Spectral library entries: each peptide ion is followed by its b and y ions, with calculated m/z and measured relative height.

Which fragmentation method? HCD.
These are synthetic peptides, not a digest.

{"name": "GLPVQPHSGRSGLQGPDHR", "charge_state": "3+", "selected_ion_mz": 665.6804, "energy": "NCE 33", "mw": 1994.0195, "data": [[171.113, 0.039, "b2"], [175.119, 0.110, "y1"], [268.166, 0.078, "b3"], [312.178, 0.813, "y2"], [367.234, 0.029, "b4"], [495.293, 0.007, "b5"], [581.279, 0.028, "y5"], [590.302, 0.029, "y11++"], [633.819, 0.099, "y12++"], [702.348, 0.077, "y13++"], [750.874, 1.000, "y14++"], [814.904, 0.202, "y15++"], [842.432, 0.014, "b17++"], [864.438, 0.129, "y16++"], [912.964, 0.288, "y17++"]]}

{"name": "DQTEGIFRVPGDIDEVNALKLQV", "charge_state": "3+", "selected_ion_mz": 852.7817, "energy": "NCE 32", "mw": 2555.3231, "data": [[118.086, 0.094, "y1"], [244.093, 1.000, "b2"], [246.145, 0.168, "y2"], [345.140, 0.272, "b3"], [359.229, 0.116, "y3"], [474.183, 0.039, "b4"], [487.324, 0.429, "y4"], [523.767, 0.014, "b9++"], [531.205, 0.060, "b5"], [572.293, 0.017, "b10++"], [600.408, 0.257, "y5"], [600.804, 0.021, "b11++"], [644.289, 0.054, "b6"], [658.318, 0.043, "b12++"], [671.445, 0.180, "y6"], [714.859, 0.035, "b13++"], [755.909, 0.106, "y14++"], [772.373, 0.026, "b14++"], [785.488, 0.348, "y7"], [791.357, 0.018, "b7"], [805.443, 0.028, "y15++"], [836.894, 0.081, "b15++"], [883.494, 0.087, "y16++"], [884.556, 0.110, "y8"], [886.429, 0.021, "b16++"], [947.458, 0.181, "b8"], [957.028, 0.097, "y17++"], [978.969, 0.072, "b18++"], [1013.599, 0.068, "y9"], [1042.081, 0.127, "y19++"], [1046.526, 0.339, "b9"], [1106.602, 0.055, "y20++"], [1128.626, 0.068, "y10"], [1156.100, 0.050, "b21++"], [1157.126, 0.136, "y21++"], [1200.601, 0.060, "b11"], [1221.155, 0.018, "y22++"], [1315.628, 0.095, "b12"], [1428.712, 0.019, "b13"]]}

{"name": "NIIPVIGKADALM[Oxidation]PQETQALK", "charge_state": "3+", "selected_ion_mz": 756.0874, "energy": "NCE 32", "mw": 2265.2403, "data": [[147.113, 0.073, "y1"], [228.134, 0.067, "b2"], [260.197, 0.056, "y2"], [331.234, 0.059, "y3"], [341.218, 0.045, "b3"], [457.751, 0.127, "y8++"], [459.293, 0.034, "y4"], [531.268, 0.015, "y9++"], [560.340, 0.076, "y5"], [689.383, 0.048, "y6"], [780.409, 0.021, "y14++"], [808.919, 0.094, "y15++"], [817.441, 0.024, "y7"], [865.461, 0.026, "y16++"], [914.494, 1.000, "y8"], [914.995, 0.196, "y17++"], [1061.530, 0.081, "y9"], [1092.641, 0.011, "b11"], [1174.614, 0.029, "y10"], [1245.651, 0.030, "y11"], [1360.678, 0.039, "y12"], [1431.715, 0.047, "y13"], [1616.831, 0.017, "y15"]]}

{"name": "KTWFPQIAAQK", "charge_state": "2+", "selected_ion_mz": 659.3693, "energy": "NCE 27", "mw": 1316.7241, "data": [[147.113, 0.116, "y1"], [230.150, 0.142, "b2"], [275.171, 0.076, "y2"], [346.208, 0.103, "y3"], [378.224, 0.036, "y7++"], [394.708, 0.015, "b6++"], [416.229, 0.073, "b3"], [417.246, 0.151, "y4"], [451.250, 0.024, "b7++"], [451.758, 0.029, "y8++"], [486.769, 0.039, "b8++"], [522.287, 0.025, "b9++"], [530.330, 0.053, "y5"], [544.798, 0.015, "y9++"], [563.298, 0.266, "b4"], [586.317, 0.018, "b10++"], [595.322, 0.015, "y10++"], [658.388, 0.033, "y6"], [755.441, 1.000, "y7"], [788.409, 0.050, "b6"], [901.493, 0.078, "b7"], [902.509, 0.362, "y8"], [972.530, 0.071, "b8"], [1043.567, 0.113, "b9"], [1088.589, 0.406, "y9"], [1171.626, 0.127, "b10"], [1189.636, 0.363, "y10"]]}

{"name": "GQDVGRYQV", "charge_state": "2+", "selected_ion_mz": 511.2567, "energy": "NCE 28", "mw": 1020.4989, "data": [[118.086, 0.044, "y1"], [186.087, 0.435, "b2"], [246.145, 0.023, "y2"], [301.114, 0.305, "b3"], [361.203, 0.005, "y6++"], [388.688, 0.028, "b7++"], [400.183, 0.030, "b4"], [409.208, 0.012, "y3"], [452.717, 0.030, "b8++"], [482.746, 0.004, "y8++"], [565.309, 0.030, "y4"], [613.305, 0.052, "b6"], [622.331, 0.633, "y5"], [721.399, 0.340, "y6"], [776.369, 0.059, "b7"], [836.426, 1.000, "y7"], [904.427, 0.063, "b8"]]}

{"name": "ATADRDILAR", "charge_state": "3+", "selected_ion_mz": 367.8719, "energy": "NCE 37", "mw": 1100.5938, "data": [[173.092, 0.210, "b2"], [175.119, 1.000, "y1"], [246.156, 0.266, "y2"], [359.240, 0.339, "y3"], [372.230, 0.390, "y6++"], [429.743, 0.100, "y7++"], [465.262, 0.358, "y8++"], [472.324, 0.398, "y4"], [515.786, 0.134, "y9++"], [587.351, 0.341, "y5"], [630.284, 0.037, "b6"], [856.452, 0.014, "b8"]]}

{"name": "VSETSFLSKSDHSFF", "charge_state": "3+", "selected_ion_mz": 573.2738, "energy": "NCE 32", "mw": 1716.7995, "data": [[166.086, 1.000, "y1"], [187.108, 0.495, "b2"], [313.155, 0.315, "y2"], [400.187, 0.058, "y3"], [477.719, 0.056, "y8++"], [537.246, 0.251, "y4"], [607.796, 0.169, "y10++"], [651.298, 0.264, "b6"], [651.312, 0.264, "y11++"], [652.273, 0.044, "y5"], [659.817, 0.036, "b12++"], [701.836, 0.430, "y12++"], [739.305, 0.186, "y6"], [766.357, 0.315, "y13++"], [809.873, 0.897, "y14++"], [867.400, 0.221, "y7"], [954.432, 0.703, "y8"], [1067.516, 0.402, "y9"], [1214.584, 0.165, "y10"], [1301.616, 0.174, "y11"], [1402.664, 0.068, "y12"]]}

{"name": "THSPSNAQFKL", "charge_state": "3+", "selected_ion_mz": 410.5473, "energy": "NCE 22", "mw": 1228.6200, "data": [[132.102, 0.603, "y1"], [239.114, 0.141, "b2"], [255.619, 0.079, "b5++"], [260.197, 0.212, "y2"], [268.166, 0.144, "y4++"], [303.684, 0.148, "y5++"], [312.640, 0.169, "b6++"], [326.146, 0.279, "b3"], [348.159, 0.674, "b7++"], [404.222, 0.057, "y7++"], [407.265, 1.000, "y3"], [510.231, 0.334, "b5"], [535.324, 0.657, "y4"], [606.361, 0.517, "y5"], [624.274, 0.735, "b6"], [695.311, 0.347, "b7"], [720.404, 0.105, "y6"], [970.438, 0.090, "b9"]]}

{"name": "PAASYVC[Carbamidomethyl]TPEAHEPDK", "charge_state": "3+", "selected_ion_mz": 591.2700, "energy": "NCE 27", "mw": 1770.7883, "data": [[147.113, 0.445, "y1"], [169.097, 0.514, "b2"], [240.134, 0.316, "b3"], [262.140, 0.069, "y2"], [327.166, 0.138, "b4"], [348.669, 0.089, "y6++"], [359.193, 0.332, "y3"], [461.717, 0.583, "y8++"], [488.235, 0.074, "y4"], [490.230, 0.350, "b5"], [512.241, 0.228, "y9++"], [589.298, 0.472, "b6"], [625.294, 0.204, "y5"], [641.790, 0.193, "y11++"], [696.331, 0.292, "y6"], [707.309, 0.264, "b13++"], [723.322, 0.306, "y12++"], [766.838, 0.221, "y13++"], [802.357, 0.573, "y14++"], [825.374, 0.192, "y7"], [837.875, 0.396, "y15++"], [922.427, 1.000, "y8"], [1023.474, 0.184, "y9"]]}

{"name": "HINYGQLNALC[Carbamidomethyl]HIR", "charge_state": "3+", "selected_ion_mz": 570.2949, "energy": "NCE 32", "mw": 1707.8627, "data": [[175.119, 0.188, "y1"], [213.135, 0.020, "y3++"], [251.150, 0.281, "b2"], [288.203, 0.132, "y2"], [293.143, 0.271, "b5++"], [293.150, 0.271, "y4++"], [349.692, 0.088, "y5++"], [357.172, 0.069, "b6++"], [365.193, 0.114, "b3"], [385.211, 0.080, "y6++"], [413.714, 0.049, "b7++"], [425.262, 0.213, "y3"], [442.232, 0.074, "y7++"], [470.735, 0.024, "b8++"], [498.774, 0.030, "y8++"], [506.254, 0.207, "b9++"], [528.257, 0.193, "b4"], [585.278, 1.000, "b5"], [585.293, 1.000, "y4"], [591.314, 0.051, "y10++"], [672.846, 0.030, "y11++"], [698.377, 0.537, "y5"], [713.337, 0.769, "b6"], [729.867, 0.077, "y12++"], [769.414, 0.510, "y6"], [786.409, 0.020, "y13++"], [826.421, 0.174, "b7"], [883.457, 0.680, "y7"], [940.464, 0.079, "b8"], [996.541, 0.176, "y8"], [1011.501, 0.129, "b9"], [1124.585, 0.053, "b10"], [1124.599, 0.053, "y9"], [1181.621, 0.078, "y10"]]}

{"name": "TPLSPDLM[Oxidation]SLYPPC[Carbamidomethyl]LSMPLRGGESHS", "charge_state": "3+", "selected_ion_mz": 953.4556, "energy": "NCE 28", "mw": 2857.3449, "data": [[199.108, 0.097, "b2"], [243.109, 0.047, "y2"], [312.192, 0.094, "b3"], [330.141, 0.043, "y3"], [399.224, 0.183, "b4"], [470.236, 0.044, "y9++"], [729.327, 0.022, "y7"], [764.356, 0.094, "y14++"], [812.882, 1.000, "y15++"], [842.411, 0.034, "y8"], [871.423, 0.032, "b8"], [894.414, 0.135, "y16++"], [939.464, 0.147, "y9"], [950.956, 0.025, "y17++"], [958.455, 0.058, "b9"], [994.472, 0.057, "y18++"], [1067.990, 0.030, "y19++"], [1070.505, 0.073, "y10"], [1071.539, 0.074, "b10"], [1143.570, 0.029, "b20++"], [1157.537, 0.075, "y11"], [1182.045, 0.030, "y21++"], [1230.571, 0.117, "y22++"], [1234.602, 0.096, "b11"], [1274.087, 0.031, "y23++"], [1330.630, 0.028, "y24++"], [1331.655, 0.033, "b12"], [1527.704, 0.092, "y14"], [1624.757, 0.208, "y15"]]}

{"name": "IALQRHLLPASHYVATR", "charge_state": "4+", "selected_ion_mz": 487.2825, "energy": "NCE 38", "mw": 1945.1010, "data": [[175.119, 0.265, "y1"], [185.128, 0.192, "b2"], [276.167, 0.067, "y2"], [298.213, 0.011, "b3"], [334.510, 0.020, "y9+++"], [347.204, 0.351, "y3"], [360.219, 0.415, "b6++"], [373.701, 0.305, "y6++"], [416.761, 0.296, "b7++"], [417.217, 0.177, "y7++"], [446.272, 0.766, "y4"], [452.735, 0.118, "y8++"], [473.303, 0.125, "b8++"], [501.262, 0.543, "y9++"], [521.830, 0.017, "b9++"], [550.306, 0.027, "y14+++"], [557.348, 0.040, "b10++"], [557.804, 0.029, "y10++"], [582.372, 0.081, "b5"], [588.001, 0.059, "y15+++"], [591.337, 0.026, "b16+++"], [609.336, 1.000, "y5"], [611.680, 0.059, "y16+++"], [719.431, 0.391, "b6"], [746.394, 0.222, "y6"], [824.955, 0.023, "y14++"], [832.515, 0.318, "b7"], [833.426, 0.211, "y7"], [904.464, 0.177, "y8"], [945.599, 0.137, "b8"], [1001.516, 0.364, "y9"], [1114.600, 0.016, "y10"], [1200.721, 0.018, "b11"]]}